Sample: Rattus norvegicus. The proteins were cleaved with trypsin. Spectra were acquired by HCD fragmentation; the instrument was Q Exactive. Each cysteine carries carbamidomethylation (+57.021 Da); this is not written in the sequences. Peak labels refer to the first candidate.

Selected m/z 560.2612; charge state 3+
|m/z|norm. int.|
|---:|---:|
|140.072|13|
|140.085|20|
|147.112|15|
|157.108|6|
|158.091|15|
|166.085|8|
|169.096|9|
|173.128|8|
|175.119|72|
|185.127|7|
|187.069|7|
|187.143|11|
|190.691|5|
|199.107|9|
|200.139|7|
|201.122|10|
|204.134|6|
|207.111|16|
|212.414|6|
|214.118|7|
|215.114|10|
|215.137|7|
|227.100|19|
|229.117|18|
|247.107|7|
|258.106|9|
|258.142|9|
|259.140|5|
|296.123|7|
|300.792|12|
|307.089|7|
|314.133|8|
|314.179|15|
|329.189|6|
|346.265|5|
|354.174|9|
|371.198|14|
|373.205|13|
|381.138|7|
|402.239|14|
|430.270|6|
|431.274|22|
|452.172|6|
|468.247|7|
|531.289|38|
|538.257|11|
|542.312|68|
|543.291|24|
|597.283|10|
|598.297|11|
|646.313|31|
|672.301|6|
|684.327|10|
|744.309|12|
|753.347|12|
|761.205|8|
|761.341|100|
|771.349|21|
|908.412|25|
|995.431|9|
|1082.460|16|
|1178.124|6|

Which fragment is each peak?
{"157.108": "y1-H2O", "158.091": "y1-NH3", "175.119": "y1", "199.107": "PE-CO internal", "200.139": "b2", "227.100": "PE internal", "296.123": "PES-H2O internal", "314.133": "PES internal", "354.174": "b4-NH3", "371.198": "b4", "402.239": "y3", "468.247": "b5", "531.289": "y4", "646.313": "y5", "684.327": "b7", "744.309": "y6-NH3", "753.347": "b8-H2O", "761.341": "y6", "771.349": "b8", "908.412": "y7", "995.431": "y8", "1082.460": "y9"}

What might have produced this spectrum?
AKGNPESSFN[Deamidated]DENLR
Probability: 0.99
Other candidates: none found

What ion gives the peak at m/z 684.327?
The peak at m/z 684.327 is b7: the first 7 residues (AKGNPES), charge 1+.

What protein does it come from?
Cytochrome P450 2D26 (Cyp2d26, P10634), residues 285 to 299 (shared; other genes: 4).